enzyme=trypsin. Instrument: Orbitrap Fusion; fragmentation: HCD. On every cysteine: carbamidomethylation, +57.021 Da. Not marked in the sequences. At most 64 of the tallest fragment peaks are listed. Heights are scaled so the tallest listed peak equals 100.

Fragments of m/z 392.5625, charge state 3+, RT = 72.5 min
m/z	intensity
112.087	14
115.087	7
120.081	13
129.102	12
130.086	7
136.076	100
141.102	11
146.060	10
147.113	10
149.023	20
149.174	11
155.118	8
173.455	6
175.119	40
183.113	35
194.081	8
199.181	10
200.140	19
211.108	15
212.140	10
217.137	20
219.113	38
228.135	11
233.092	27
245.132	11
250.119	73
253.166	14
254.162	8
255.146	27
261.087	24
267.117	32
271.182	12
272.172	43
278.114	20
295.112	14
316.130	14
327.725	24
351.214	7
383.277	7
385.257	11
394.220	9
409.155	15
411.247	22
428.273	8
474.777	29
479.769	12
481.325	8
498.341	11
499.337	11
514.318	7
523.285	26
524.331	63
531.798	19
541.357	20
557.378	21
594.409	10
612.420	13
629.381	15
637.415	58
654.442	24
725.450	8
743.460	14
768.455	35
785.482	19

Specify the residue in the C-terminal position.
Arginine, i.e. R.

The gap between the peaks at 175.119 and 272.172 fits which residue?
The gap equals 97.053 and corresponds to proline (P), which has a residue mass of 97.053.

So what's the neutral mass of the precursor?
First m/z − 1.00728, then × 3: 1174.666 Da.

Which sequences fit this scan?
LNYMIIRPR (confidence 0.99)

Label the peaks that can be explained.
175.12: y1, 272.17: y2, 428.27: y3, 541.36: y4, 271.18: y4++, 654.44: y5, 327.73: y5++, 785.48: y6, 474.78: y7++, 531.80: y8++, 228.14: b2, 254.16: y2-H2O, 255.15: y2-NH3, 411.25: y3-NH3, 524.33: y4-NH3, 637.42: y5-NH3, 768.46: y6-NH3, 523.29: y8-NH3++, 211.11: b2-NH3, 200.14: a2, 217.14: internal-MI-CO, 245.13: internal-MI, 250.12: internal-NY-CO, 267.12: internal-YM-CO, 278.11: internal-NY, 295.11: internal-YM, 383.28: internal-IIR, 409.16: internal-NYM, 514.32: internal-MIIR, 112.09: imm. R-NH3, 136.08: imm. Y

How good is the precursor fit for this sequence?
The computed m/z is 392.5621; the error is therefore +1.0 ppm.

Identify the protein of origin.
NAD dependent epimerase/dehydratase family protein (HMPREF0397_1015, D5RCT0), residues 155 to 163.